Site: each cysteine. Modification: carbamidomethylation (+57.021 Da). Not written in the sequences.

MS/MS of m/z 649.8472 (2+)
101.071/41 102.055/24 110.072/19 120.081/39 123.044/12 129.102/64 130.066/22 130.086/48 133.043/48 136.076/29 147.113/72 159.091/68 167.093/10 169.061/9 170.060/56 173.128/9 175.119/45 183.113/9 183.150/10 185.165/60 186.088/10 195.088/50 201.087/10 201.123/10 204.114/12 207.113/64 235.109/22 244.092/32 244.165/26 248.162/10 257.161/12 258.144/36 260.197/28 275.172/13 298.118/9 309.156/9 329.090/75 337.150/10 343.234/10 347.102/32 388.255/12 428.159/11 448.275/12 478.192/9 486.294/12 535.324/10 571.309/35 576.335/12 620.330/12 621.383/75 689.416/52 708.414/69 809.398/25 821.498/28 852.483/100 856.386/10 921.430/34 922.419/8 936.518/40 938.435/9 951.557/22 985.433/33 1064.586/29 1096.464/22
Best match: SFQDLSPVIHR
Estimated probability: 0.99
Molecular formula: C58H91N17O17
Protein match: Complement C4-B (C4B, P0C0L5)
Taxon: Homo sapiens
Ion assignments: 175.119 y1 +R, 621.383 y5, 708.414 y6 +S, 821.498 y7 +L, 936.518 y8 +D, 1064.586 y9 +Q, 235.109 b2 +SF, 478.192 b4 +QD, 207.113 a2, 101.071 immonium Q, 110.072 immonium H, 120.081 immonium F

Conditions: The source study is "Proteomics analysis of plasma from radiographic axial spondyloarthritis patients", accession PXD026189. Sample: Homo sapiens. Conditions of this sample: material: depleted plasma; treatment: adalimumab; clinical group: axial spondyloarthritis, non-responder. Protease used: trypsin. The instrument in this experiment was Q Exactive HF.